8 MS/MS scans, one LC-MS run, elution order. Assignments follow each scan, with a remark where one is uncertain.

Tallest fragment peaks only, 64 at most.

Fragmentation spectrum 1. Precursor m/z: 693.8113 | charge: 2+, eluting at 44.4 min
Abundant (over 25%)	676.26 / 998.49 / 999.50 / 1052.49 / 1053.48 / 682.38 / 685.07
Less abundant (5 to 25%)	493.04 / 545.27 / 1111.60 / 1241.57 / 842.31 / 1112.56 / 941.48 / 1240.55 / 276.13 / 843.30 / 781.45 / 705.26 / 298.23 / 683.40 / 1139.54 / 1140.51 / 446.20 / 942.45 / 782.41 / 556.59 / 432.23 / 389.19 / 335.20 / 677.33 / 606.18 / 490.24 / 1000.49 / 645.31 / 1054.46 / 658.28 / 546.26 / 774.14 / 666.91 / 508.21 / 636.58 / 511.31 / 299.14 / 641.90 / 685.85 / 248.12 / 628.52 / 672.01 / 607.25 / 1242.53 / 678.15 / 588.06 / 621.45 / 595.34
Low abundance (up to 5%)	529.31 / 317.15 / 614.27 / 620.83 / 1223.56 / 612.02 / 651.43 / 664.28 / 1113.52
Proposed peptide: DC(+57.02)LGC(+57.02)VHPISTQ (secure)
Explained intensity: 48%; Backbone bonds with an ion: 9 of 11; Neutral mass: 1385.608 Da
Peak labels: 335.20 y3; 545.27 y5; 682.38 y6; 781.45 y7; 941.48 y8; 998.49 y9; 1111.60 y10; 556.59 y10++; 276.13 b2; 389.19 b3; 446.20 b4; 606.18 b5; 705.26 b6; 842.31 b7; 1052.49 b9; 1139.54 b10; 1240.55 b11; 620.83 b11++; 317.15 y3-H2O; 664.28 y6-H2O; 1223.56 b11-NH3; 685.07 p-H2O++; 546.26 y5 isotope; 683.40 y6 isotope; 843.30 b7 isotope; 942.45 y8 isotope; 1112.56 y10 isotope

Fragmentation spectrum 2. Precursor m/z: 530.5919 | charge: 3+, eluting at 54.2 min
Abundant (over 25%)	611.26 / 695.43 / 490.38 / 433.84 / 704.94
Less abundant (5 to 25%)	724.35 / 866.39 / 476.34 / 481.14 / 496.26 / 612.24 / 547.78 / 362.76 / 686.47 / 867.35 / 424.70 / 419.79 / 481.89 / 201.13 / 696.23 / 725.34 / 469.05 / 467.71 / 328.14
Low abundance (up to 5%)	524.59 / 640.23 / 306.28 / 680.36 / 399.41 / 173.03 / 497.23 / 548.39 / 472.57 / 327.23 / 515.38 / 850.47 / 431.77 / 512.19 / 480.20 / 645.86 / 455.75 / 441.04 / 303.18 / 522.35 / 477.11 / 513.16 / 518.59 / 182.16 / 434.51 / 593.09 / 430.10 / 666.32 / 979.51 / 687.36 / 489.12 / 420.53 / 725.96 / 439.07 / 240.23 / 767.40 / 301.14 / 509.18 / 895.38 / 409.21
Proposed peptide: TVVHQDWLN(+0.98)GKEY (secure)
Explained intensity: 75%; Backbone bonds with an ion: 8 of 12; Neutral mass: 1588.754 Da
Peak labels: 182.16 y1; 496.26 y4; 611.26 y5; 306.28 y5++; 724.35 y6; 362.76 y6++; 455.75 y7++; 645.86 y10++; 695.43 y11++; 201.13 b2; 680.36 b6; 866.39 b7; 433.84 b7++; 979.51 b8; 490.38 b8++; 547.78 b9++; 640.23 b11++; 704.94 b12++; 686.47 y11-H2O++; 424.70 b7-H2O++; 173.03 a2; 497.23 y4 isotope; 612.24 y5 isotope; 725.34 y6 isotope; 867.35 b7 isotope

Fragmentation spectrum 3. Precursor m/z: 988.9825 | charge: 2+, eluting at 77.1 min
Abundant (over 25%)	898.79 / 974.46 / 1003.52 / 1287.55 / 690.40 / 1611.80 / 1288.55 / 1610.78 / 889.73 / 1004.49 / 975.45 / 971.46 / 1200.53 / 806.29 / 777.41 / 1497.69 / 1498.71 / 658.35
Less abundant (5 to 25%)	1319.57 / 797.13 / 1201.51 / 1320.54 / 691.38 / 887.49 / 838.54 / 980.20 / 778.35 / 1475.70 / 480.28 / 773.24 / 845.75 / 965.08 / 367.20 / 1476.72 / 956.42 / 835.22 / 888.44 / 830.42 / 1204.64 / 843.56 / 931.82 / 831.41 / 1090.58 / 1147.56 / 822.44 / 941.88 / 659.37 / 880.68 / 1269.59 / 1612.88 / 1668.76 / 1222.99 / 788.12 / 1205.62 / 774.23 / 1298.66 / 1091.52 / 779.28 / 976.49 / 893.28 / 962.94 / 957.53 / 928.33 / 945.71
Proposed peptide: DSVTVRN(+0.98)GGSPESPIIGQY (secure)
Explained intensity: 68%; Backbone bonds with an ion: 12 of 18; Neutral mass: 1975.950 Da
Peak labels: 367.20 y3; 480.28 y4; 690.40 y6; 777.41 y7; 1003.52 y9; 1090.58 y10; 1147.56 y11; 1204.64 y12; 1319.57 y13; 1475.70 y14; 788.12 y15++; 838.54 y16++; 658.35 b6; 773.24 b7; 830.42 b8; 887.49 b9; 974.46 b10; 1200.53 b12; 1287.55 b13; 1497.69 b15; 1610.78 b16; 956.42 b10-H2O; 1269.59 b13-H2O; 980.20 p-H2O++; 659.37 b6 isotope; 691.38 y6 isotope; 774.23 b7 isotope; 778.35 y7 isotope; 975.45 b10 isotope; 1004.49 y9 isotope; 1091.52 y10 isotope; 1201.51 b12 isotope; 1205.62 y12 isotope; 1288.55 b13 isotope; 1320.54 y13 isotope; 1476.72 y14 isotope; 1498.71 b15 isotope; 1611.80 b16 isotope

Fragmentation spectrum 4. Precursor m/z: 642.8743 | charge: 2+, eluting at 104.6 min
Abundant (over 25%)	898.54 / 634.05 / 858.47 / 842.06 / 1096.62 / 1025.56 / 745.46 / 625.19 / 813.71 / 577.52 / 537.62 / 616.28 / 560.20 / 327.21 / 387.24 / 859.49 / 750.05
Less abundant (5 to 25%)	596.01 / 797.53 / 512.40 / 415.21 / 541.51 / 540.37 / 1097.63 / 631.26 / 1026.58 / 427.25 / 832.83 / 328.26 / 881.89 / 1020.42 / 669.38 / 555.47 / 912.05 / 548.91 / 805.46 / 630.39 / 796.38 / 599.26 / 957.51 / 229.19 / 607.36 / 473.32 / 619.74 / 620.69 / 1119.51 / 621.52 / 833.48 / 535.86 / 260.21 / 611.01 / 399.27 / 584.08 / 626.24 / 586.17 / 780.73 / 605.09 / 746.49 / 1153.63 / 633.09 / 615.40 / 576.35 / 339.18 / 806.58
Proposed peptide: VDLVLEKEVAGL (secure)
Explained intensity: 41%; Backbone bonds with an ion: 9 of 11; Neutral mass: 1283.734 Da
Peak labels: 260.21 y3; 616.28 y6; 745.46 y7; 858.47 y8; 957.51 y9; 535.86 y10++; 427.25 b4; 540.37 b5; 669.38 b6; 797.53 b7; 1025.56 b9; 1096.62 b10; 1153.63 b11; 577.52 b11++; 399.27 a4; 512.40 a5; 634.05 p-H2O++; 746.49 y7 isotope; 859.49 y8 isotope; 1026.58 b9 isotope; 1097.63 b10 isotope

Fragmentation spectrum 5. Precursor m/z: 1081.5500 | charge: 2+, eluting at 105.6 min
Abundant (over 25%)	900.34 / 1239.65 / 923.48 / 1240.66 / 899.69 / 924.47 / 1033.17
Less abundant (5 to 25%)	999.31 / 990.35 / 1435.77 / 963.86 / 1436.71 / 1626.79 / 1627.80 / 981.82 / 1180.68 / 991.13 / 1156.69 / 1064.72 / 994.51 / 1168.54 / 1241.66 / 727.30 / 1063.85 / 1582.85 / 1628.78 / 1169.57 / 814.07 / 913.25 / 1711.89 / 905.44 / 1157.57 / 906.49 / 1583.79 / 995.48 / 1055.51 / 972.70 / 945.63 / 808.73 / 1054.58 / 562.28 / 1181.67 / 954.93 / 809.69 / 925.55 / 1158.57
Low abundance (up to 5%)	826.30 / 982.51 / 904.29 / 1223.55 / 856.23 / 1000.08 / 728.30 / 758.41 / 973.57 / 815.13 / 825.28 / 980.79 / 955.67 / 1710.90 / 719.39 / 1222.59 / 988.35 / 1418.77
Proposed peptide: LVIVEDRNDNAPVFQNTAF (secure)
Explained intensity: 45%; Backbone bonds with an ion: 10 of 18; Neutral mass: 2161.085 Da
Peak labels: 727.30 y6; 826.30 y7; 923.48 y8; 994.51 y9; 1223.55 y11; 1054.58 b9; 1168.54 b10; 1239.65 b11; 1435.77 b13; 1582.85 b14; 1710.90 b15; 913.25 b16++; 999.31 b18++; 562.28 y5-H2O; 905.44 y8-H2O; 1222.59 b11-NH3; 1418.77 b13-NH3; 728.30 y6 isotope; 924.47 y8 isotope; 995.48 y9 isotope; 1169.57 b10 isotope; 1240.66 b11 isotope; 1436.71 b13 isotope; 1583.79 b14 isotope

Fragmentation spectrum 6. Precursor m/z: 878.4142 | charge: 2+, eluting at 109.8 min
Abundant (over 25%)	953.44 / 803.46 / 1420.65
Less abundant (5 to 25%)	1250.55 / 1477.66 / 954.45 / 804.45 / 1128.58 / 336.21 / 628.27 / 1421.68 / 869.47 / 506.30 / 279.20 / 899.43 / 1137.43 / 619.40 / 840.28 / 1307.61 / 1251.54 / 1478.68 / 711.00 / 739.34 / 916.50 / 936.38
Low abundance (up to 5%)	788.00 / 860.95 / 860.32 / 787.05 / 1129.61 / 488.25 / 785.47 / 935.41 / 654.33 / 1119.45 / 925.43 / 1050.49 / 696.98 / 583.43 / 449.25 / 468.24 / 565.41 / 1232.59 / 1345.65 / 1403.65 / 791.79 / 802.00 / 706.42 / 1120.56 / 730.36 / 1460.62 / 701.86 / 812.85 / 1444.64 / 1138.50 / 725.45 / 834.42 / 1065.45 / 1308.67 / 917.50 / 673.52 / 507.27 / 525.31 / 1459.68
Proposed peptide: C(+57.02)HIGC(+57.02)PDIPSLGLGPY (secure)
Explained intensity: 91%; Backbone bonds with an ion: 11 of 15; Neutral mass: 1754.814 Da
Peak labels: 279.20 y2; 336.21 y3; 449.25 y4; 506.30 y5; 619.40 y6; 706.42 y7; 803.46 y8; 916.50 y9; 1128.58 y11; 468.24 b4; 628.27 b5; 840.28 b7; 953.44 b8; 1050.49 b9; 1137.43 b10; 1250.55 b11; 1307.61 b12; 654.33 b12++; 1420.65 b13; 711.00 b13++; 1477.66 b14; 739.34 b14++; 788.00 b15++; 488.25 y5-H2O; 785.47 y8-H2O; 935.41 b8-H2O; 936.38 b8-NH3; 1119.45 b10-H2O; 1232.59 b11-H2O; 1459.68 b14-H2O; 925.43 a8; 869.47 p-H2O++; 507.27 y5 isotope; 804.45 y8 isotope; 917.50 y9 isotope; 954.45 b8 isotope; 1120.56 b10-H2O isotope; 1129.61 y11 isotope; 1138.50 b10 isotope; 1251.54 b11 isotope; 1308.67 b12 isotope; 1421.68 b13 isotope; 1478.68 b14 isotope

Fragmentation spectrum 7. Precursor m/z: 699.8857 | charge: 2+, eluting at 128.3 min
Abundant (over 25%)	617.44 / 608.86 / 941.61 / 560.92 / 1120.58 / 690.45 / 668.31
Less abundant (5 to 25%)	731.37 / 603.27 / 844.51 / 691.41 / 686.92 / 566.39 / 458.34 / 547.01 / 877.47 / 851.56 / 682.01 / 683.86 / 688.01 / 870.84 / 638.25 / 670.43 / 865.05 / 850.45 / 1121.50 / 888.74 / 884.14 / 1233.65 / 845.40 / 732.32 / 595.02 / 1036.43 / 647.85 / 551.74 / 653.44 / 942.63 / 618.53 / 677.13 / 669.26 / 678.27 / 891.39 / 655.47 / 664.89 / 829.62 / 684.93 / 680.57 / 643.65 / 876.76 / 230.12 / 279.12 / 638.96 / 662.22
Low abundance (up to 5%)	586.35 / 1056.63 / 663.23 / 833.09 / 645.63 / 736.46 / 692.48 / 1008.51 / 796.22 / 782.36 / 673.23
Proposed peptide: DNLDPIPKNILF (secure)
Explained intensity: 45%; Backbone bonds with an ion: 7 of 11; Neutral mass: 1397.757 Da
Peak labels: 279.12 y2; 731.37 y6; 844.51 y7; 941.61 y8; 1056.63 y9; 230.12 b2; 458.34 b4; 668.31 b6; 1120.58 b10; 560.92 b10++; 1233.65 b11; 617.44 b11++; 669.26 b6 isotope; 732.32 y6 isotope; 845.40 y7 isotope; 942.63 y8 isotope; 1121.50 b10 isotope

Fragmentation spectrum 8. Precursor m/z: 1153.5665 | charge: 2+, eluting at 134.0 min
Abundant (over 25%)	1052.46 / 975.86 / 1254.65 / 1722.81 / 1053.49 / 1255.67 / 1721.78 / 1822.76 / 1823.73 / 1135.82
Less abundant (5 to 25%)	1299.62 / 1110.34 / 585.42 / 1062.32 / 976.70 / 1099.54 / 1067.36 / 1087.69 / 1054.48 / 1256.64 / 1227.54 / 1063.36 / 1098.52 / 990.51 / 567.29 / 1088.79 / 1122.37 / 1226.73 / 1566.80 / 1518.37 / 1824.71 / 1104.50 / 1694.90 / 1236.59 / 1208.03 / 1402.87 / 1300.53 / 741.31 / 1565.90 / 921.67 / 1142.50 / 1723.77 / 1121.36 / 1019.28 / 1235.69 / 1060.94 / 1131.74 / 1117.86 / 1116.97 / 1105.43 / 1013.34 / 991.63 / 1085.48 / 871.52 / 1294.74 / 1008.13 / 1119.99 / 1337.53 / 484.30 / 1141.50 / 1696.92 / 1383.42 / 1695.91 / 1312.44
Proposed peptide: VVSVVTPGC(+57.02)NQLPTLESVEN(+0.98)Y (favoured)
Neutral mass: 2305.118 Da
Peak labels: 741.31 y6; 1052.46 y9; 1721.78 y15; 1822.76 y16; 484.30 b5; 585.42 b6; 1141.50 b11; 1254.65 b12; 1565.90 b15; 1694.90 b16; 567.29 b6-H2O; 1236.59 b12-H2O; 871.52 a9; 1053.49 y9 isotope; 1255.67 b12 isotope; 1566.80 b15 isotope; 1695.91 b16 isotope; 1823.73 y16 isotope

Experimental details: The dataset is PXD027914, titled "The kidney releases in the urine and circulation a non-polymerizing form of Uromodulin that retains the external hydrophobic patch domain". This one is from Homo sapiens. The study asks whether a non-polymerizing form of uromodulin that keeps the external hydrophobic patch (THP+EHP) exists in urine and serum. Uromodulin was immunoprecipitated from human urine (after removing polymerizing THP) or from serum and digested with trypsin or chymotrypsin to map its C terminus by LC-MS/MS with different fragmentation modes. The sample: method: Orbitrap Fusion Lumos, chymotrypsin digest, CID. The proteins underwent chymotrypsin digestion. The method of fragmentation was CID. Fragment tolerance: 0.5 m/z.